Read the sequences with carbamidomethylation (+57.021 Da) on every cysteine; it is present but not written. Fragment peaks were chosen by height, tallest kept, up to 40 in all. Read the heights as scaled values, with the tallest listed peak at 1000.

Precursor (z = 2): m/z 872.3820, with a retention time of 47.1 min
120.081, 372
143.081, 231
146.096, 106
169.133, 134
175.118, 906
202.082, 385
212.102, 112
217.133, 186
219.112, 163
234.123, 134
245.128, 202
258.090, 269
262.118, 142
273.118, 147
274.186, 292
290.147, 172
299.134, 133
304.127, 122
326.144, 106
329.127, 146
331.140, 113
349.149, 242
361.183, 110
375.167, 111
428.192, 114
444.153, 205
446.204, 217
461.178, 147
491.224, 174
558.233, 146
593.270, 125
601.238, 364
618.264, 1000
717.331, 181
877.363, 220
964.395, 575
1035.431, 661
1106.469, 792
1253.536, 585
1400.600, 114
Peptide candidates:
- AASNFFAASCVPCADR | 0.99
Molecular formula: C73H110N22O24S2 | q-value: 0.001 | Protein: Serotransferrin (LOC102544452, A0ABM5CQ71) | Location: 167-182 | Species: Vicugna pacos | Precursor neutral mass: 1742.749 Da | Order taken from the database: S3-N4, P12-C13
Fragment annotation: {"y1": 175.118, "y2": 290.147, "y3": 361.183, "y5": 618.264, "y6": 717.331, "y7": 877.363, "y8": 964.395, "y9": 1035.431, "y10": 1106.469, "y11": 1253.536, "y12": 1400.600, "b2": 143.081, "b5": 491.224, "y2-NH3": 273.118, "y5-NH3": 601.238, "b3-H2O": 212.102, "b4-H2O": 326.144, "internal SN": 202.082, "internal FA": 219.112, "internal NF-CO": 234.123, "internal PC": 258.090, "internal NF": 262.118, "internal PCA": 329.127, "internal SNF-H2O": 331.140, "internal SNF": 349.149, "internal VPCA": 428.192, "internal PCAD": 444.153, "immonium F": 120.081}

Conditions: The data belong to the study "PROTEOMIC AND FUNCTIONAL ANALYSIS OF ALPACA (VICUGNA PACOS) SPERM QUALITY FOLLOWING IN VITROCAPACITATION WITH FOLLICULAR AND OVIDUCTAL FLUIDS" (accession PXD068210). Species: Vicugna pacos. Experimental condition: material: follicular fluid; time: preovulatory (7-9 mm follicles). Protease used: trypsin. Tandem mass spectra were obtained on Q Exactive by means of HCD fragmentation.